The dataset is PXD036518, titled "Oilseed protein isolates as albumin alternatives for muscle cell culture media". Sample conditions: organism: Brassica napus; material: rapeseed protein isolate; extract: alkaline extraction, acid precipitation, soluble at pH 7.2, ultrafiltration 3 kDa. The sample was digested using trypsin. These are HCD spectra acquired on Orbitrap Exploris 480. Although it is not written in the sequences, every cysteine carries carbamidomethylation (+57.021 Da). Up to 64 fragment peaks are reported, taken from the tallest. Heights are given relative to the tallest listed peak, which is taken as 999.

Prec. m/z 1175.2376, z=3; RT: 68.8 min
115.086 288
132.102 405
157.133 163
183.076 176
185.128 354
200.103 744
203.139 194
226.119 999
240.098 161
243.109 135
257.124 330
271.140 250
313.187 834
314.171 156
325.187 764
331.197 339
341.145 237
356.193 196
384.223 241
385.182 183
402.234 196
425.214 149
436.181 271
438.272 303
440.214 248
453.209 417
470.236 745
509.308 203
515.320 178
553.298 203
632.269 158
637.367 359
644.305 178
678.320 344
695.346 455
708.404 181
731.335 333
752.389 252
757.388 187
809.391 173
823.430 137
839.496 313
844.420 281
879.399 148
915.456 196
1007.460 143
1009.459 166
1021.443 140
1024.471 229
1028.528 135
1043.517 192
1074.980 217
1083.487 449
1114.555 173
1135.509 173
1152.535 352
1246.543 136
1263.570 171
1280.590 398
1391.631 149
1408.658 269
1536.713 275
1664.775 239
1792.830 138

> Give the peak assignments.
y1 (132.102), a2 (157.133), b2 (185.128), int. AQ (200.103), y2 (203.139), int. PQ (226.119), int. QN (243.109), int. QQ (257.124), int. AQA (271.140), y3-18 (313.187), y3-17 (314.171), int. PQV (325.187), y3 (331.197), int. DPQ (341.145), b4 (356.193), y4-18 (384.223), int. QQQ (385.182), y4 (402.234), int. PQVL (438.272), int. DPQV (440.214), b5-17 (453.209), b5 (470.236), int. PQVLA (509.308), y5 (515.320), int. PQVLAQ (637.367), b7-17 (678.320), b7 (695.346), b9 (809.391), y8 (839.496), b10-17 (879.399), b11-17 (1007.460), b11 (1024.471), b12-17 (1135.509), b12 (1152.535), b13-17 (1263.570), b13 (1280.590), b14-17 (1391.631), b14 (1408.658), b15 (1536.713), b16 (1664.775), b17 (1792.830)

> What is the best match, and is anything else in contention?
LAGNNPQGGSQQQQQQQQNMLSGFDPQVLAQAL (confident, 99%)

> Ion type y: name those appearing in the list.
y1, y2, y3, y4, y5 and y8.

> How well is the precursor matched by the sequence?
m/z (calc) = 1175.2376; error = 0.0 ppm.

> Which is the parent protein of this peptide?
Cruciferin CRU1 (CRU1, P33525, Brassica napus), residues 231 to 263; the same sequence is also encoded elsewhere (other genes: 6).

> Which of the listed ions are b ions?
b2, b4, b5, b7, b9, b11, b12, b13, b14, b15, b16 and b17.